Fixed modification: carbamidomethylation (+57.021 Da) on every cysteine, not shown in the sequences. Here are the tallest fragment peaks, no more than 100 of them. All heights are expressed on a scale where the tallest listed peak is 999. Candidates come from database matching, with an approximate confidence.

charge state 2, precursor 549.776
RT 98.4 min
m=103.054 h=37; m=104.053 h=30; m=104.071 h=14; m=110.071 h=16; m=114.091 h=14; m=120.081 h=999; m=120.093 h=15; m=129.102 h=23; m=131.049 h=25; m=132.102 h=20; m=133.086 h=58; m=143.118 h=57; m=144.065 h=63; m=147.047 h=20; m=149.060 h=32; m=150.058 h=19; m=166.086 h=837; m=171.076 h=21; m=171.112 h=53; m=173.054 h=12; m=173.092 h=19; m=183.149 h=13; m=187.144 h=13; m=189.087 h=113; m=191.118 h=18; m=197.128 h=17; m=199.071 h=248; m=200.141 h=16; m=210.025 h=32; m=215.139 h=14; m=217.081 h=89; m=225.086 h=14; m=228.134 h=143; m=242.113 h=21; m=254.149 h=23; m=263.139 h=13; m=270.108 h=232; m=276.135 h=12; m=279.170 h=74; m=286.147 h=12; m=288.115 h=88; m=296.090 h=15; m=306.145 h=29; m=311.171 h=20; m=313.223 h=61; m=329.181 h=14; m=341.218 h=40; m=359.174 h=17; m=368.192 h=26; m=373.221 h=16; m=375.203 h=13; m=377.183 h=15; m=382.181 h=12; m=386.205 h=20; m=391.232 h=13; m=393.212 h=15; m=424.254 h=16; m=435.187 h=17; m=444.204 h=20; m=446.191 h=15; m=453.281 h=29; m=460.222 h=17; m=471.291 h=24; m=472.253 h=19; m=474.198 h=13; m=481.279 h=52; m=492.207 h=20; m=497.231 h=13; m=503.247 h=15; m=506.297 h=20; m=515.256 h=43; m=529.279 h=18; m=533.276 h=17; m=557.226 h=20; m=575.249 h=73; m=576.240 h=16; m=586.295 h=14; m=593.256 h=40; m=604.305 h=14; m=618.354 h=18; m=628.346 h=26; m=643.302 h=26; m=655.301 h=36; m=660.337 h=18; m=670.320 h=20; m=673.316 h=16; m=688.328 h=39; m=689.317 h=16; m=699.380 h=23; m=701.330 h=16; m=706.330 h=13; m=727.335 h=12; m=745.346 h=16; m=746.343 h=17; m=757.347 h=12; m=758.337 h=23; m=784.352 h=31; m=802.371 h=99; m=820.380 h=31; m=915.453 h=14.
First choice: DTAFGTLGGLF
Certainty: high, 99%
Modifications: none | Theoretical neutral mass: 1097.5393 Da | Share of listed intensity explained: 71% | Cleavages seen: 8 of 10 | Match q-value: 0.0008 | Protein match: Endonuclease domain-containing 1 protein (ENDOD1, O94919) | Position in protein: 468-478 | Neutral mass: 1097.537 Da | Stretches of unproven order: D1-T2
Peaks accounted for:
imm. F	120.081
y1	166.086
b2-18	199.071
b3-18	270.108
int LGG	228.134
a2	189.087
b9-18	802.371
b2	217.081
b3	288.115
y2	279.170
b6-18	575.249
int LG-28	143.118
int LG	171.112
b6	593.256
int LGGL	341.218
b7-18	688.328
b9	820.380
int FGT	306.145
b5	492.207
y5	506.297
int TA	173.092
int TL-18	197.128
b4	435.187
b8-18	745.346
int TAFG	377.183
y4	393.212
b10-18	915.453
int TL	215.139
int GTLG	329.181
int TL-28	187.144
b5-18	474.198
b7	706.330
y4-18	375.203
int AFG	276.135

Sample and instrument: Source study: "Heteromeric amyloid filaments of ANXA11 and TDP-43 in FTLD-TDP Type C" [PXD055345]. Taxon: Homo sapiens. Sample details: material: prefrontal cortex, sarkosyl-insoluble filament extract; clinical group: FTLD-TDP type C; extract: sarkosyl-insoluble, chymotrypsin digest; fraction: 1. The sample was digested using chymotrypsin. Data were collected with HCD fragmentation on Q Exactive Plus.